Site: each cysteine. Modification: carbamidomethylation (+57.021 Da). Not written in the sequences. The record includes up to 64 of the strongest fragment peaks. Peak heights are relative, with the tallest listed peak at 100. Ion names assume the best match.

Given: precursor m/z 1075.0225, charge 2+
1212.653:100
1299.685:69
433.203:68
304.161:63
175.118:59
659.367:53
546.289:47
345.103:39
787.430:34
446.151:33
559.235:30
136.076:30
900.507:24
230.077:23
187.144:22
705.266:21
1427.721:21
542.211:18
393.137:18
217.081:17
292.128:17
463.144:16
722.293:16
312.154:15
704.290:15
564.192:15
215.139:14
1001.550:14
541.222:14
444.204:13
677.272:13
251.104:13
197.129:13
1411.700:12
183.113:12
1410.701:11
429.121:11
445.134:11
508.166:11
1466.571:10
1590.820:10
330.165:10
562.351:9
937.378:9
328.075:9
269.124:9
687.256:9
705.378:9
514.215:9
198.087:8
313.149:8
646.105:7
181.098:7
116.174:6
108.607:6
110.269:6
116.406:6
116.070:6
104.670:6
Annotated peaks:
175.118,y1
304.161,y2
433.203,y3
546.289,y4
659.367,y5
787.430,y6
900.507,y7
1001.550,y8
1212.653,y10
1299.685,y11
1427.721,y12
1590.820,y13
215.139,b2
330.165,b3
444.204,b4
559.235,b5
722.293,b6
937.378,b8
1410.701,y12-17
705.378,y12-18^2
197.129,b2-18
312.154,b3-18
541.222,b5-18
542.211,b5-17
704.290,b6-18
705.266,b6-17
187.144,a2
217.081,internal TD
230.077,internal DN
292.128,internal YQ
313.149,internal QSP
345.103,internal DND
393.137,internal NDY
446.151,internal TDND
508.166,internal DNDY
136.076,immonium Y
1411.700,y12-17 M+1
Match: LTDNDYQSPNTLQLLEER
Estimated confidence: 0.99
Other candidates: none found
Modifications: none; Error: -1.4 ppm; Matched intensity: 83%; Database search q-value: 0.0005; Precursor neutral mass: 2148.030 Da; Order taken from the database: L1-T2, P9-N10

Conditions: The proteins had been digested by trypsin. Acquired on Q Exactive with HCD.